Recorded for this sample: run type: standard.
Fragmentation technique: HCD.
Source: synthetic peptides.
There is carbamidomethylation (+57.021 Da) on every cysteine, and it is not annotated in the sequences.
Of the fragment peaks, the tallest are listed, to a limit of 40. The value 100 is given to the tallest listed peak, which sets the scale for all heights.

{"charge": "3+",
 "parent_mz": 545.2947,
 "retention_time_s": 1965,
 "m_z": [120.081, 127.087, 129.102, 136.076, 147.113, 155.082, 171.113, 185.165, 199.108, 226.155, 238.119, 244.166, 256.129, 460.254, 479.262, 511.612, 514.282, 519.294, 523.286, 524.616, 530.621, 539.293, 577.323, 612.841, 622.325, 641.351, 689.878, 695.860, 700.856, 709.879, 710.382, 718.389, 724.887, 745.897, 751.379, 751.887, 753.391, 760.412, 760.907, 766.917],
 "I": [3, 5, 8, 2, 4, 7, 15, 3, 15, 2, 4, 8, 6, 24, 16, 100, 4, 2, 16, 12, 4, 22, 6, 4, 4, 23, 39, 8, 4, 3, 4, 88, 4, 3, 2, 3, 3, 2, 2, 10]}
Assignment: TPGPGAYTTLRQFPK
ID confidence: almost certain, 99%
Mods: none; Chemical formula: C75H116N20O21; Error: -0.1 ppm; Matched intensity: 87%; Precursor neutral mass: 1632.862 Da; Order not shown by the fragments: Y7-R11
Fragment ions: 511.612 y14^3 | 718.389 y13^2 | 689.878 y12^2 | 460.254 y12^3 | 641.351 y11^2 | 539.293 parent-H2O^3 | 479.262 y13^3 | 171.113 a2 | 199.108 b2 | 766.917 y14^2 | 244.166 y2 | 129.102 y1-H2O | 695.860 b13^2 | 155.082 internal PG | 577.323 y9^2 | 256.129 b3 | 127.087 internal PG-CO | 710.382 y13-NH3^2 M+1 | 147.113 y1 | 238.119 b3-H2O | 622.325 b12^2 | 612.841 y10^2 | 120.081 immonium F | 709.879 y13-NH3^2 | 136.076 immonium Y | 519.294 y4 | 226.155 y2-H2O